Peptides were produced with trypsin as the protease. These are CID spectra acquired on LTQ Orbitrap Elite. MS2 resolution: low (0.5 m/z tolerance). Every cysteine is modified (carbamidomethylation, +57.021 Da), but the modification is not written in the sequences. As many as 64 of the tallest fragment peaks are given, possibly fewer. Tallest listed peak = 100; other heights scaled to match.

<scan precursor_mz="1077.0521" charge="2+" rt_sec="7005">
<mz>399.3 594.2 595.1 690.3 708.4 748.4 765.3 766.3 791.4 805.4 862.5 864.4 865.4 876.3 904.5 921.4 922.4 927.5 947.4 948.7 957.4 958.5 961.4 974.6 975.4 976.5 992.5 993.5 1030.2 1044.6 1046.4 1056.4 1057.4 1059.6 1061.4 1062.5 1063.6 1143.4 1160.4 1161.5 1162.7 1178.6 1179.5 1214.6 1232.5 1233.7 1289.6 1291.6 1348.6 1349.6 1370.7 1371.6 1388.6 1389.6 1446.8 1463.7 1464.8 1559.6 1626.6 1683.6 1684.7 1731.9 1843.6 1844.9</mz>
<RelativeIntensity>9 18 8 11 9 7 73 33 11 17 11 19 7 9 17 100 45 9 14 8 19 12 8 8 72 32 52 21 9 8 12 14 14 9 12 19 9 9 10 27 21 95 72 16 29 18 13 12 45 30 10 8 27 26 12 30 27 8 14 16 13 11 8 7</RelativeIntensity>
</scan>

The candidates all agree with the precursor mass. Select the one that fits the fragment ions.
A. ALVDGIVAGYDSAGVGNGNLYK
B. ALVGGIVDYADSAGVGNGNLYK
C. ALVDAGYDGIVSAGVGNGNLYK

C fits best.

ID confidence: 99%
Ions assigned:
594.2	y5
708.4	y6
765.3	y7
864.4	y8
921.4	y9
992.5	y10
1178.6	y12
1291.6	y13
1348.6	y14
1463.7	y15
1626.6	y16
1683.6	y17
399.3	b4
690.3	b7
805.4	b8
975.4	b10
1161.5	b12
1232.5	b13
1289.6	b14
1388.6	b15
1559.6	b17
748.4	y7-NH3
904.5	y9-NH3
974.6	y10-H2O
1061.4	y11-H2O
1062.5	y11-NH3
957.4	b10-H2O
1056.4	b11-H2O
1143.4	b12-H2O
1214.6	b13-H2O
1370.7	b15-H2O
947.4	a10
595.1	y5 13C
766.3	y7 13C
865.4	y8 13C
922.4	y9 13C
958.5	b10-H2O 13C
976.5	b10 13C
993.5	y10 13C
1063.6	y11-NH3 13C
1162.7	b12 13C
1179.5	y12 13C
1233.7	b13 13C
1349.6	y14 13C
1389.6	b15 13C
1464.8	y15 13C
1684.7	y17 13C